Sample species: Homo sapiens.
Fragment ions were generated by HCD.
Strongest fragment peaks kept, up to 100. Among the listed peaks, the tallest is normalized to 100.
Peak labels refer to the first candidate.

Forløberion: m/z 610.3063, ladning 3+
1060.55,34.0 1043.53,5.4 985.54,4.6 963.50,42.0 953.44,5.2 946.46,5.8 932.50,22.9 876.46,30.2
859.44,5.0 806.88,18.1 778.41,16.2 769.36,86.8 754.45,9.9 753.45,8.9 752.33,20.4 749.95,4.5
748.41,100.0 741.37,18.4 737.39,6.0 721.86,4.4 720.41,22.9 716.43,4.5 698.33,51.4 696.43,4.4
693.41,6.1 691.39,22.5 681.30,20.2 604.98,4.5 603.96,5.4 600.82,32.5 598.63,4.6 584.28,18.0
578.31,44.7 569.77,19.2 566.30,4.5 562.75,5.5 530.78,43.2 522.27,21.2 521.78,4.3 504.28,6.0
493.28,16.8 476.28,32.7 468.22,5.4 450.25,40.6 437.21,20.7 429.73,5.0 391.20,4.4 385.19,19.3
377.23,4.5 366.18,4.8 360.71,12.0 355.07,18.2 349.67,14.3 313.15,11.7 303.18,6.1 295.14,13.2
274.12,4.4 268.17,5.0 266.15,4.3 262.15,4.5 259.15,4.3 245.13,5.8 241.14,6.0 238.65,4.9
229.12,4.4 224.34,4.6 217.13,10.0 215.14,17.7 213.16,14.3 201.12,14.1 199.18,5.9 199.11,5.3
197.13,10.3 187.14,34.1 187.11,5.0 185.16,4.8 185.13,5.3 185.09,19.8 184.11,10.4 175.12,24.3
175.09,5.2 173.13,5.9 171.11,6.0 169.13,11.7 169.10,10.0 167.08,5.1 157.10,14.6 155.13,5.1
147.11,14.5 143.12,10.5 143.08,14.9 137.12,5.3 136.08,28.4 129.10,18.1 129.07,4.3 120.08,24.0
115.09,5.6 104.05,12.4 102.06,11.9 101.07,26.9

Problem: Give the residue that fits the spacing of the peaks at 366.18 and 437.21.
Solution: The gap is 71.03, which matches alanine (A), residue mass 71.04.

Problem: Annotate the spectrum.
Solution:
y1: 175.12
y2: 303.18
y3: 450.25
y4: 578.31
y5: 691.39
y6: 748.41
y7: 876.46
y8: 963.50
y9: 1060.55
y9^2: 530.78
y10^2: 566.30
b4: 366.18
b5: 437.21
b6: 584.28
b7: 698.33
b8: 769.36
b10: 953.44
y7-NH3: 859.44
y9-NH3: 1043.53
y9-H2O^2: 521.78
y9-NH3^2: 522.27
b7-NH3: 681.30
b8-NH3: 752.33
a8: 741.37
int(GL-CO): 143.12
int(PS-CO): 157.10
int(PS-H2O): 167.08
int(AP): 169.10
int(GL): 171.11
int(PS): 185.09
int(PSQ-H2O): 295.14
int(PSQ): 313.15
imm(Q): 101.07
imm(F): 120.08

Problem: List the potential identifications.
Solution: {"PPGNAFNAPSQGLQFQR": "99%"}

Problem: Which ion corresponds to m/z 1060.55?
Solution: Peak at m/z 1060.55, assigned y9: the last 9 residues (PSQGLQFQR), charge 1+.

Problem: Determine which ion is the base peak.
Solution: m/z 748.41 is due to y6, that is, the last 6 residues (GLQFQR), charge 1+.

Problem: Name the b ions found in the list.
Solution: b4, b5, b6, b7, b8 and b10.

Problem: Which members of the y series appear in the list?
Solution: y1, y2, y3, y4, y5, y6, y7, y8, y9 and y10.